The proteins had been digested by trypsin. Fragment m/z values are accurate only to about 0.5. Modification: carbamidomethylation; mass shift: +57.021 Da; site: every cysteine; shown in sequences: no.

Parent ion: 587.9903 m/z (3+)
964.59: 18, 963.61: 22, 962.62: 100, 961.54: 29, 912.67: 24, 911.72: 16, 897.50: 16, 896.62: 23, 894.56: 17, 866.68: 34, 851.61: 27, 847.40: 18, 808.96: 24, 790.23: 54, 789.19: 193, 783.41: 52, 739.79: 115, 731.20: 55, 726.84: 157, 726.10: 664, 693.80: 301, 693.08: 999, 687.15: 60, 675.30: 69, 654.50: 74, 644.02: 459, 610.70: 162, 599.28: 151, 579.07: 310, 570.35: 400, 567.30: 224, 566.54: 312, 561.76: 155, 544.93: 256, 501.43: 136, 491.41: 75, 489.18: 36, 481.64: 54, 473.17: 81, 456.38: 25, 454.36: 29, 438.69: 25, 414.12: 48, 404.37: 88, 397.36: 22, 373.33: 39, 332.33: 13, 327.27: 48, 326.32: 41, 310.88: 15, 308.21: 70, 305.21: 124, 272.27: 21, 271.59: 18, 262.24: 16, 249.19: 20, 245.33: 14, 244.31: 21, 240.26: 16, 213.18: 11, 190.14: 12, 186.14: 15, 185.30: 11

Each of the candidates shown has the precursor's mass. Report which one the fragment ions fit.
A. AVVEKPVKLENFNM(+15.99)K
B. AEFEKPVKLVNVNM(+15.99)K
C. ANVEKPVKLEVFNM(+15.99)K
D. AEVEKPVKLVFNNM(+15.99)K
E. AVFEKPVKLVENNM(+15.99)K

It is C, ANVEKPVKLEVFNM(+15.99)K. b and y ions that find a matching peak: 4 for A, 4 for B, 12 for C, 2 for D and 1 for E.

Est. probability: 99%
Identified fragments: 654.50 = y5; 783.41 = y6 +E; 896.62 = y7 +L; 610.70 = y10^2 +PVK; 739.79 = y12^2 +EK; 789.19 = y13^2 +V; 414.12 = b4; 866.68 = b8; 961.54 = b9-H2O; 962.62 = b9-NH3; 726.10 = b13-H2O^2; 897.50 = y7 M+1; 963.61 = b9-NH3 M+1